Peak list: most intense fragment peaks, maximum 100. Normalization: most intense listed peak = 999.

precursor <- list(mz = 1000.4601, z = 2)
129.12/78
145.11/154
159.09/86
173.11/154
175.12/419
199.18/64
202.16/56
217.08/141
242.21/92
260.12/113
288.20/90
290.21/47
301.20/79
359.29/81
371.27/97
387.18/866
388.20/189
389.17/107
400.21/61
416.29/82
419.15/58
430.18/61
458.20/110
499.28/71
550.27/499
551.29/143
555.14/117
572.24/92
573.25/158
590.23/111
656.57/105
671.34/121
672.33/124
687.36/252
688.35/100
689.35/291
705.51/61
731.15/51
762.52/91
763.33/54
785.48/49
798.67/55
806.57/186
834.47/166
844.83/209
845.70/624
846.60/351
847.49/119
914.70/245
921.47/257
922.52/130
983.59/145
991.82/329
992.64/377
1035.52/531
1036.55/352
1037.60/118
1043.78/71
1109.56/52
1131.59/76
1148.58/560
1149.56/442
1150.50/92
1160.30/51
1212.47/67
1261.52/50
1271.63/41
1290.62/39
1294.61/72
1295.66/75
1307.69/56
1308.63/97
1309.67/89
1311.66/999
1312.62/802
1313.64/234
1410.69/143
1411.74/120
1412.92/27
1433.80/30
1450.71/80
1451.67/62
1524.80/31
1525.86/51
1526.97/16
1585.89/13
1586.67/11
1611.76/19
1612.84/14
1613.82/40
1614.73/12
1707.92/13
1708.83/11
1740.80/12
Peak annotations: 175.12 [y(1)+]; 290.21 [y(2)+]; 387.18 [y(3)+]; 550.27 [y(4)+]; 687.36 [y(5)+]; 834.47 [y(6)+]; 921.47 [y(7)+]; 1035.52 [y(8)+]; 1148.58 [y(9)+]; 1311.66 [y(10)+]; 656.57 [y(10)++]; 1410.69 [y(11)+]; 1524.80 [y(12)+]; 1611.76 [y(13)+]; 806.57 [y(13)++]; 1740.80 [y(14)+]; 914.70 [y(15)++]; 173.11 [b(2)+]; 260.12 [b(3)+]; 389.17 [b(4)+]; 590.23 [b(6)+]; 689.35 [b(7)+]; 1313.64 [b(12)+]; 1450.71 [b(13)+]; 1613.82 [b(14)+]; 1131.59 [y(9)-NH3+]; 1294.61 [y(10)-NH3+]; 242.21 [b(3)-H2O+]; 371.27 [b(4)-H2O+]; 458.20 [b(5)-H2O+]; 572.24 [b(6)-H2O+]; 573.25 [b(6)-NH3+]; 671.34 [b(7)-H2O+]; 672.33 [b(7)-NH3+]; 1295.66 [b(12)-H2O+]; 1433.80 [b(13)-NH3+]; 145.11 [a(2)+]; 991.82 [precursor-H2O++]; 388.20 [y(3)+ iso1]; 551.29 [y(4)+ iso1]; 688.35 [y(5)+ iso1]; 922.52 [y(7)+ iso1]; 1036.55 [y(8)+ iso1]; 1149.56 [y(9)+ iso1]; 1312.62 [y(10)+ iso1]; 1411.74 [y(11)+ iso1]; 1451.67 [b(13)+ iso1]; 1612.84 [y(13)+ iso1]; 1614.73 [b(14)+ iso1]
Proposed peptides:
1. TASESNVYLNSFHYPDR (prob. 99%)
Modifications: none
Formula: C88H126N24O30
Precursor error: -0.8 ppm
Explained intensity: 71%
Precursor neutral mass: 1998.906 Da
Residues the ladder does not order: T1-A2

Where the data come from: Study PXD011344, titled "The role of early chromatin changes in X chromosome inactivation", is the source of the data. The sample originates from Mus musculus. Conditions of this sample: strain: TX1072 female embryonic stem cell line or derived clone; material: embryonic stem cell nuclear extract; extract: anti-FLAG immunoprecipitation, on-bead digest. Digestion of the proteins employed trypsin. Instrument and fragmentation method: Orbitrap Fusion, HCD. Low-resolution MS/MS; allow 0.5 m/z on fragment masses.